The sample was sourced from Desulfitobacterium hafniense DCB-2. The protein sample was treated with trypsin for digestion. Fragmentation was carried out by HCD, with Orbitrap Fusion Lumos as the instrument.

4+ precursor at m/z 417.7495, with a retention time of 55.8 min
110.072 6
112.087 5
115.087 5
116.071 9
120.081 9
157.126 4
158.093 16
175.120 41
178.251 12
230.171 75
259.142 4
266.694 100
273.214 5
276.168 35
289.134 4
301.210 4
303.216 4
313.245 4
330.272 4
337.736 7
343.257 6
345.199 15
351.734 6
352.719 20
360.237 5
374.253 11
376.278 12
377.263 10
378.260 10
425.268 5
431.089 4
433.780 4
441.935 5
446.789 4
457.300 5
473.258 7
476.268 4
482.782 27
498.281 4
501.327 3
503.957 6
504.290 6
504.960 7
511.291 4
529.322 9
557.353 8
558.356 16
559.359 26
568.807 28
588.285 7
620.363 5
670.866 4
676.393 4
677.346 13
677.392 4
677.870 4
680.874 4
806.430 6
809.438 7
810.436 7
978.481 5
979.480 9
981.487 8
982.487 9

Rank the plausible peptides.
(tmt)-DK(tmt)FDGDK(tmt)R
Match confidence: confident, 99%
Other possibilities: n/a

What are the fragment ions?
266.694 y2²⁺
230.171 cleaved tag
175.120 y1
568.807 b6²⁺
482.782 b4²⁺
352.719 y4²⁺
158.093 y1-NH3
345.199 b1
120.081 imm. F
351.734 b2²⁺
425.268 b3²⁺
441.935 y7³⁺
620.363 int(K(tmt)FD)
112.087 imm. R-NH3
511.291 b5²⁺